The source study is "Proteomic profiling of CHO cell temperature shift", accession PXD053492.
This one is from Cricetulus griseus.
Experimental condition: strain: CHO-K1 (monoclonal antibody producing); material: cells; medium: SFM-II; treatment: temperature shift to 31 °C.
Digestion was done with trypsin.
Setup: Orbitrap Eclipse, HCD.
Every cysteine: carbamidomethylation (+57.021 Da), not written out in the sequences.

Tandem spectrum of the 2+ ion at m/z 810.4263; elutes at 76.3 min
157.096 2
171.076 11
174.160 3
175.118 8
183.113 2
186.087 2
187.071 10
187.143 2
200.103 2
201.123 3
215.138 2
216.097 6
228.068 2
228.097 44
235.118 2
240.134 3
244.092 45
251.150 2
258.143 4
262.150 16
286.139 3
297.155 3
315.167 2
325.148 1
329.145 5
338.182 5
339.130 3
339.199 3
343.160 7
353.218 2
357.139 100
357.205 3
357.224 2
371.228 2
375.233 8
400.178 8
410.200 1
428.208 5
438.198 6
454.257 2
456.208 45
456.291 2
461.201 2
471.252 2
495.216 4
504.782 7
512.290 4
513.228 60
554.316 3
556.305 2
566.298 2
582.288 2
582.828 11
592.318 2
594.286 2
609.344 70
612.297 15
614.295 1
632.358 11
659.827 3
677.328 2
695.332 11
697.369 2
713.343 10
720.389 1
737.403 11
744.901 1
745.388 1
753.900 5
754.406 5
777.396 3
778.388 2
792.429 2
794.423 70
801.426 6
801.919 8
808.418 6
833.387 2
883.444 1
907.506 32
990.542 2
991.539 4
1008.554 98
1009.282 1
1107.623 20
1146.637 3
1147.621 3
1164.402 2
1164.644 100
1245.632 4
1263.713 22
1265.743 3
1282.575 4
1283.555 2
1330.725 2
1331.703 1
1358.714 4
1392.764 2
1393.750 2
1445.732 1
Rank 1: [+42.0106]-AGGEVGVTLGQPHLSR, 0.99
Formula: C69H114N22O23 | Theoretical neutral mass: 1618.8427 Da | Mass error: -2.9 ppm | Matched intensity: 91% | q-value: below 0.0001 | Neutral mass: 1618.838 Da | Order not fixed by the main ion series: none
Fragment assignments:
| m/z | ion |
|---|---|
| 157.096 | int(VG) |
| 171.076 | b2 |
| 175.118 | y1 |
| 183.113 | int(VT-H2O) |
| 186.087 | int(GQ) |
| 187.071 | int(GE) |
| 187.143 | int(TL-CO) |
| 200.103 | a3 |
| 201.123 | int(VT) |
| 215.138 | int(TL) |
| 228.097 | b3 |
| 235.118 | int(PH) |
| 240.134 | int(GVT-H2O) |
| 244.092 | int(GGE) |
| 251.150 | int(HL) |
| 258.143 | int(GVT) |
| 262.150 | y2 |
| 286.139 | int(GEV) |
| 329.145 | a4 |
| 338.182 | int(HLS) |
| 339.130 | b4-H2O |
| 343.160 | int(GGEV) |
| 357.139 | b4 |
| 357.224 | y3-H2O |
| 371.228 | int(GVTL) |
| 375.233 | y3 |
| 438.198 | b5-H2O |
| 454.257 | y8++ |
| 456.208 | b5 |
| 495.216 | b6-H2O |
| 504.782 | y9++ |
| 512.290 | y4 |
| 513.228 | b6 |
| 554.316 | y10++ |
| 582.828 | y11++ |
| 592.318 | y5-NH3 |
| 594.286 | b7-H2O |
| 609.344 | y5 |
| 612.297 | b7 |
| 632.358 | y12++ |
| 695.332 | b8-H2O |
| 713.343 | b8 |
| 737.403 | y6 |
| 744.901 | y15-H2O++ |
| 745.388 | y15-NH3++ |
| 753.900 | y15++ |
| 754.406 | y15++ M+1 |
| 777.396 | y7-NH3 |
| 794.423 | y7 |
| 801.426 | precursor-H2O++ |
| 801.919 | precursor-NH3++ |
| 808.418 | b9-H2O |
| 883.444 | b10 |
| 907.506 | y8 |
| 990.542 | y9-H2O |
| 1008.554 | y9 |
| 1107.623 | y10 |
| 1146.637 | y11-H2O |
| 1147.621 | y11-NH3 |
| 1164.644 | y11 |
| 1263.713 | y12 |
| 1358.714 | b14 |
| 1392.764 | y13 |
| 1445.732 | b15 |